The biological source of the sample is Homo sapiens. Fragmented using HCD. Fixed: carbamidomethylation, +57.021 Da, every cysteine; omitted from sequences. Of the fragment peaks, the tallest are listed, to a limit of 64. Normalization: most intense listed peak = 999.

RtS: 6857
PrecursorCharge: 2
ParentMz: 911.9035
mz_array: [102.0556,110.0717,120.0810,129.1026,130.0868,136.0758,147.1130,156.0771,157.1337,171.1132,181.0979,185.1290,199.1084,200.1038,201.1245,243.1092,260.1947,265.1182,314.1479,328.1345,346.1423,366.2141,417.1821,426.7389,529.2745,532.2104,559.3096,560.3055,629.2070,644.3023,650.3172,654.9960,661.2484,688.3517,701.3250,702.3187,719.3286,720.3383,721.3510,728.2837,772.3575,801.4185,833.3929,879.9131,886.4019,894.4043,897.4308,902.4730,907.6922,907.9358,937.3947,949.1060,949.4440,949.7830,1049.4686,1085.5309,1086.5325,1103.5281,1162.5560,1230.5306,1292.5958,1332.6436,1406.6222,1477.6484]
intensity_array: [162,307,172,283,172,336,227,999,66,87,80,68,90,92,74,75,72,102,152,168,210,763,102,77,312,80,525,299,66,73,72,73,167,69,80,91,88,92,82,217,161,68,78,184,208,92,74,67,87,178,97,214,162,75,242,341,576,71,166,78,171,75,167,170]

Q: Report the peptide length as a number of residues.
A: 15 residues long.

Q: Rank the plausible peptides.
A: PTM(+15.99)ADELYNQDYPIH, 0.99

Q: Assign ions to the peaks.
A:
| m/z | ion |
|---|---|
| 102.0556 | imm. E |
| 110.0717 | imm. H |
| 136.0758 | imm. Y |
| 156.0771 | y1 |
| 171.1132 | a2 |
| 181.0979 | b2-H2O |
| 199.1084 | b2 |
| 243.1092 | internal NQ |
| 328.1345 | b3-H2O |
| 346.1423 | b3 |
| 366.2141 | y3 |
| 417.1821 | b4 |
| 529.2745 | y4 |
| 532.2104 | b5 |
| 644.3023 | y5 |
| 661.2484 | b6 |
| 772.3575 | y6 |
| 886.4019 | y7 |
| 937.3947 | b8 |
| 1049.4686 | y8 |
| 1162.5560 | y9 |
| 1230.5306 | b11-CH4SO |
| 1406.6222 | y11 |
| 1477.6484 | y12 |

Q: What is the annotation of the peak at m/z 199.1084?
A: At m/z 199.1084 the ion is b2, which denotes the first 2 residues (PT), charge 1+.